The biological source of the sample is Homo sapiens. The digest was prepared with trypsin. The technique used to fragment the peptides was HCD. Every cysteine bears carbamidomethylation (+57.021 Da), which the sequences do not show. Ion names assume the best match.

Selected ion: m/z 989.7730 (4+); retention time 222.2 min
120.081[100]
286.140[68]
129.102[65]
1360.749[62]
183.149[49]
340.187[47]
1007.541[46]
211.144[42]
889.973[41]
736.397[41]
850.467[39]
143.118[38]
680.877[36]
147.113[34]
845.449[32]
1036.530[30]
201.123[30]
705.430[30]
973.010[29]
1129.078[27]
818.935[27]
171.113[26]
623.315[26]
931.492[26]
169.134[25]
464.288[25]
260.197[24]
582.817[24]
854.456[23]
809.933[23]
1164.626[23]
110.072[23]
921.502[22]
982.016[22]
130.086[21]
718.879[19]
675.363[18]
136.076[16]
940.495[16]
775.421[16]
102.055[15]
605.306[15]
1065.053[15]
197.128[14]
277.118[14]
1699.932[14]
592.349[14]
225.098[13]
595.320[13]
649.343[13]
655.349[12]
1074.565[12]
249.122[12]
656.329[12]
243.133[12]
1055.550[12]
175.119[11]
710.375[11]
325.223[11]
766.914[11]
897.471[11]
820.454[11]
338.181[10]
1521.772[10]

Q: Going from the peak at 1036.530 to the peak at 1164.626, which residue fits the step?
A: The peaks are 128.096 apart, matching lysine (K) with residue mass 128.095.

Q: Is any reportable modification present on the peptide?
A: No modifications to list.

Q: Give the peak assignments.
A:
147.11,y1 +K
260.20,y2 +L
464.29,y4 +GF
592.35,y5 +Q
705.43,y6 +I
820.45,y7 +D
921.50,y8 +T
1036.53,y9 +D
1164.63,y10 +K
582.82,y10^2
1360.75,y12 +PV
680.88,y12^2
1699.93,y15 +PLE
850.47,y15^2
171.11,b2 +GL
286.14,b3 +D
623.32,b6 +ISH
736.40,b7 +I
675.36,b12^2
718.88,b13^2 +S
775.42,b14^2 +L
818.94,b15^2 +S
854.46,b16^2 +A
889.97,b17^2 +A
940.50,b18^2 +T
1129.08,b21^2 +TFE
931.49,b26^3
129.10,y1-H2O
130.09,y1-NH3
605.31,b6-H2O
766.91,b14-NH3^2
809.93,b15-H2O^2
845.45,b16-H2O^2
982.02,b19-H2O^2
1055.55,b20-H2O^2
143.12,a2
595.32,a6
169.13,int PV-CO
183.15,int PL-CO
197.13,int PV
201.12,int IS
211.14,int PL
225.10,int SH
243.13,int LE
249.12,int TF
277.12,int FE
325.22,int PVK
338.18,int ISH
340.19,int EPL
656.33,int PVKDTD
102.06,imm(E)
110.07,imm(H)
120.08,imm(F)

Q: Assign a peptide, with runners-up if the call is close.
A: GLDISHISQRLESLSAATTFEPLEPVKDTDIQGFLK
Reliability: 0.99

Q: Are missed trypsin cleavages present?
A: Count: 2. Location: after R10 and K27.

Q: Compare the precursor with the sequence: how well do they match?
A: Theoretical m/z = 989.7717, thus error = +1.3 ppm.

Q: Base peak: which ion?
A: What appears at m/z 120.081 is imm(F), namely the immonium ion of phenylalanine.